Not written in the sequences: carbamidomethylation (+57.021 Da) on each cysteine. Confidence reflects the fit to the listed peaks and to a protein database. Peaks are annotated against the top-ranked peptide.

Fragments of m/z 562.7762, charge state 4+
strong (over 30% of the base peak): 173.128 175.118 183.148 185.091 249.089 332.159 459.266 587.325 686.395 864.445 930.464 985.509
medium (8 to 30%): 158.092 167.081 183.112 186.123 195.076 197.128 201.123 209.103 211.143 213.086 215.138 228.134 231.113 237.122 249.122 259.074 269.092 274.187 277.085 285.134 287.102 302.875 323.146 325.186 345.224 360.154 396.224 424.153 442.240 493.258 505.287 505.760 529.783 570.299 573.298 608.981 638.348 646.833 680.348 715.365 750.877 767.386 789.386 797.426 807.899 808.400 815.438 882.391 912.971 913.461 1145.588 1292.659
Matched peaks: 175.12 y1+, 274.19 y2+, 345.22 y3+, 459.27 y4+, 587.33 y5+, 686.40 y6+, 815.44 y7+, 930.46 y8+, 529.78 y9++, 1145.59 y10+, 573.30 y10++, 1292.66 y11+, 646.83 y11++, 715.37 y12++, 750.88 y13++, 807.90 y14++, 864.45 y15++, 912.97 y16++, 608.98 y16+++, 277.09 b2+, 424.15 b3+, 158.09 y1-NH3+, 442.24 y4-NH3+, 570.30 y5-NH3+, 797.43 y7-H2O+, 213.09 b2-CH4SO+, 259.07 b2-H2O+, 360.15 b3-CH4SO+, 249.09 a2+, 183.15 internal-PL-CO, 209.10 internal-AH, 211.14 internal-PL, 228.13 internal-LN, 285.13 internal-HF, 323.15 internal-NAH, 325.19 internal-PLN, 396.22 internal-PLNA, 680.35 internal-PLNAHF, 808.40 y14++ 13C
Proposed sequence: M(+15.99)EFPLNAHFSKDEVQNAVR
Reliability: 99%
Mods: oxidation on M1
Precursor error: +0.6 ppm
Cleavages seen: 17 of 18
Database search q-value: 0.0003
From protein: Collagen alpha-3(VI) chain (Col6a3, E9PWQ3)
Residues: 1279-1297
Protein's organism: Mus musculus
Order taken from the database: M1-E2

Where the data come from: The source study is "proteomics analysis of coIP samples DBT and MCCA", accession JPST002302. organism=Mus musculus. Sample conditions: treatment: anti-MCCA antibody pull-down. Peptides were produced with trypsin as the protease. MS2 spectra: HCD, acquired on Q Exactive.